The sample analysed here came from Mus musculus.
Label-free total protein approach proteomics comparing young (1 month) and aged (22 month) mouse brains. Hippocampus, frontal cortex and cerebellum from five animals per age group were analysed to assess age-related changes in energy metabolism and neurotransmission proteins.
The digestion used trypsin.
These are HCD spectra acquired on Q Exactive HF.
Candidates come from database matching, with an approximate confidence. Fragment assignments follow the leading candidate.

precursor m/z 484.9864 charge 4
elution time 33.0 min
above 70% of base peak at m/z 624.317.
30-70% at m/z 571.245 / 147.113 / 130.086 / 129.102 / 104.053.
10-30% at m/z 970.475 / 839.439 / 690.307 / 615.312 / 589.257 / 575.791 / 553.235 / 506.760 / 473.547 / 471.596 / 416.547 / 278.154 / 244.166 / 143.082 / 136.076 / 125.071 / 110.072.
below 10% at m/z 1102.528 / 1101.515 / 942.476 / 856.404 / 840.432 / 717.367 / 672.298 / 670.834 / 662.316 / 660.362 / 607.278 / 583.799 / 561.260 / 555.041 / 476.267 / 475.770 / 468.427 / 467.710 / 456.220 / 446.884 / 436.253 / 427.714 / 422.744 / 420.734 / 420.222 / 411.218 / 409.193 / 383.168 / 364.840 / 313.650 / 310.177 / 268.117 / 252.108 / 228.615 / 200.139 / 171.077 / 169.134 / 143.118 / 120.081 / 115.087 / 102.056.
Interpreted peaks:
147.113	y1
278.154	y2
409.193	y3
575.791	y11(2+)
624.317	y12(2+)
416.547	y12(3+)
589.257	b5
690.307	b6
670.834	b13(2+)
129.102	y1-H2O
130.086	y1-NH3
615.312	y12-H2O(2+)
383.168	b3-H2O
571.245	b5-H2O
672.298	b6-H2O
662.316	b13-NH3(2+)
102.056	a1
561.260	a5
104.053	Imm-M
Possible sequences:
- EN[+0.9840]RTSTPVRSPGGSTMMK (85%)
- something else (15%)
Molecular formula: C77H133N25O29S2; Mass error: +1.2 ppm; Backbone bonds with an ion: 7 of 17; From protein: Paralemmin-1 (Palm, Q9Z0P4); Residues: 148-165; Order not fixed by the main ion series: E1-S5, V8-G13, S14-T15